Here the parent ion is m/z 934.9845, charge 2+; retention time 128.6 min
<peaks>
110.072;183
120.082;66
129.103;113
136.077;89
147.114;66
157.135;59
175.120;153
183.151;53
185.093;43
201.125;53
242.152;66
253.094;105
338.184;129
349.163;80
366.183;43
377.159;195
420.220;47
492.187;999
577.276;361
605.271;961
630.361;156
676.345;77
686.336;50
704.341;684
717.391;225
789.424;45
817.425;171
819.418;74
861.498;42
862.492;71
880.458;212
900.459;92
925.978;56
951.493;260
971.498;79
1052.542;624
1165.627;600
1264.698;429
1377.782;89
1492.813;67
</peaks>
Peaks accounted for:
110.072 H immonium
136.077 Y immonium
175.120 y1
185.093 internal SP
253.094 internal HD
349.163 a3
377.159 b3
420.220 y4
492.187 b4
577.276 a5
605.271 b5
630.361 y6
676.345 a6
686.336 b6-H2O
704.341 b6
717.391 y7
817.425 b7
880.458 y8
900.459 b8-H2O
925.978 prec-H2O²⁺
951.493 y9
971.498 b9-H2O
1052.542 y10
1165.627 y11
1264.698 y12
1377.782 y13
1492.813 y14
Likeliest peptide: [-17.0265]-QQHDIVITAYSPLGTSR (prob. 99%)
Modifications: cyclisation to pyroglutamate on the N-terminus | Chemical formula: C82H129N23O27 | Precursor error: +6.2 ppm | Intensity explained: 89% | Source protein: Aldo-keto reductase family 1 member D1 (AKR1D1, P51857) | Position in protein: 210-226 | Organism: Homo sapiens | Observed mass: 1867.954 Da | Order taken from the database: Q1-H3, P12-L13, G14-S16

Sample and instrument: Source species: Homo sapiens. Fragmentation mode: HCD.